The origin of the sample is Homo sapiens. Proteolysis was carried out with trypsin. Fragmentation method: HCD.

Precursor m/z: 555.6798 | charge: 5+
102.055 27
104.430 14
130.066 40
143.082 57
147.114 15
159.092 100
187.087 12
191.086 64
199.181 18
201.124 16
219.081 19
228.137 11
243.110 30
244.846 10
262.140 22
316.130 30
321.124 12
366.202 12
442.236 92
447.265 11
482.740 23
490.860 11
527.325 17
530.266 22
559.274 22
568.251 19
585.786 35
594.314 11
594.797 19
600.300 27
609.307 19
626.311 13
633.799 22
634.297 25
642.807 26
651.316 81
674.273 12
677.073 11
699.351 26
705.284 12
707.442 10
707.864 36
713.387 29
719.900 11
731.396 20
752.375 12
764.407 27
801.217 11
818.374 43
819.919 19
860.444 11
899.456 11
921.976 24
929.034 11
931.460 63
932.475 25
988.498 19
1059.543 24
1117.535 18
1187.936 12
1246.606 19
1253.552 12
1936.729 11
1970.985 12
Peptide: SMGGKEDLIWELLNQAQEHFGKDK at M+1
Est. probability: 90%
Not ruled out: nothing close
PTMs: none; Chemical formula: C122H189N33O39S; Calculated mass: 2772.3541 Da; Species: Homo sapiens; Precursor neutral mass: 2773.363 Da (M+1 peak)
Fragment assignments:
imm. E 102.06
y1 147.11
imm. W 159.09
a2 191.09
b2 219.08
internal LN 228.14
internal NQ 243.11
y2 262.14
internal WE 316.13
y6 2+ 366.20
y4 447.27
y9 2+ 530.27
b10 2+ 559.27
y10-NH3 2+ 585.79
y5 594.31
y11-NH3 2+ 642.81
y11 2+ 651.32
y12-NH3 2+ 699.35
b7 705.28
y12 2+ 707.86
y6-H2O 713.39
y6 731.40
y13 2+ 764.41
b8 818.37
y14-H2O 2+ 819.92
y7 860.44
y15 2+ 921.98
b9 931.46
y8 988.50
y9 1059.54
b10 1117.54
b11 1246.61